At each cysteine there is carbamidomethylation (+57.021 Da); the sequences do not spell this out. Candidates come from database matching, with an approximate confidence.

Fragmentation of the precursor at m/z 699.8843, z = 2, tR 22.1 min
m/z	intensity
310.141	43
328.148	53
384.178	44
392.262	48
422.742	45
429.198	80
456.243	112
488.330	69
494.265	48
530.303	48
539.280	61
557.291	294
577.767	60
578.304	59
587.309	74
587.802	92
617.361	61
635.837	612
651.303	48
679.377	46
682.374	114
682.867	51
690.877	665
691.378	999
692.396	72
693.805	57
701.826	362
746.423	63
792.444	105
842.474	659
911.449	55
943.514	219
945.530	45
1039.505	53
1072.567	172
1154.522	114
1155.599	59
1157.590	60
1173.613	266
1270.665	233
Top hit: KPTETPQELVTR
Est. probability: 0.99
Formula: C60H103N17O21; Theoretical neutral mass: 1397.7514 Da; Error: +1.9 ppm; Share of listed intensity explained: 74%; Bond coverage: 7 of 11; Measured neutral mass: 1397.754 Da
Ions assigned: 691.378 -> precursor-NH3^2, 690.877 -> precursor-H2O^2, 842.474 -> y7, 635.837 -> y11^2, 557.291 -> b5, 1173.613 -> y10, 1270.665 -> y11, 943.514 -> y8, 1072.567 -> y9, 456.243 -> b4, 429.198 -> internal-PTET, 587.309 -> y10^2, 617.361 -> y5, 539.280 -> b5-H2O, 578.304 -> y10-H2O^2, 1155.599 -> y10-H2O, 911.449 -> b8, 328.148 -> internal-PTE, 310.141 -> internal-PTE-H2O

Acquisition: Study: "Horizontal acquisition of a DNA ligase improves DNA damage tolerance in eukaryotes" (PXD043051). Organism(s): Adineta vaga. Sample details: material: whole animal soluble protein extract. The enzyme used for digestion was trypsin. Spectra were acquired on timsTOF Pro.